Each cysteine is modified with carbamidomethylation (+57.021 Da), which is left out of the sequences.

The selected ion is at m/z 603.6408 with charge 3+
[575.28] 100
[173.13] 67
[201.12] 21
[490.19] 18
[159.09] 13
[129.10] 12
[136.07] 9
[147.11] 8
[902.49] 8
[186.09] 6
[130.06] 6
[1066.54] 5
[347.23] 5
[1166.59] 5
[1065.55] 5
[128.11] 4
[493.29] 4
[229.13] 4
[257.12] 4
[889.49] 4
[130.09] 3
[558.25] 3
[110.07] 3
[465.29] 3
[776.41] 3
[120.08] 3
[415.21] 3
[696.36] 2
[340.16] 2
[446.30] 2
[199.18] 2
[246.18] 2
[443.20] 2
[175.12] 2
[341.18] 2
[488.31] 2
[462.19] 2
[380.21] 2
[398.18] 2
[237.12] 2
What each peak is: 147.11 y1 +K; 246.18 y2 +V; 347.23 y3 +T; 446.30 y4 +V; 902.49 y9; 1065.55 y10 +Y; 1166.59 y11 +T; 201.12 b2 +TV; 129.10 y1-18; 130.09 y1-17; 173.13 a2; 186.09 int AGG; 257.12 int AGGA; 462.19 int TYNT[Dehydrated]; 136.07 immonium Y; 159.09 immonium W
Hits:
- TVAGGAWTYNT[Dehydrated]TSAVTVK: 0.15
- TVAGGAWTYNTT[Dehydrated]SAVTVK: 0.15
- TVAGGAWTYNTTS[Dehydrated]AVTVK: 0.10
- anything else: 0.60
These differ only in where the modification sits.
Neutral mass: 1807.901 Da

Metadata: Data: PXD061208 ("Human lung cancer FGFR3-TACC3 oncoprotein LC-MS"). The origin of the sample is Homo sapiens. The sample: strain: A549; material: cell lysate immunoprecipitate; extract: anti-FLAG immunoprecipitation. Digestion enzyme: trypsin. Fragmentation was carried out by HCD, with Orbitrap Exploris 480 as the instrument.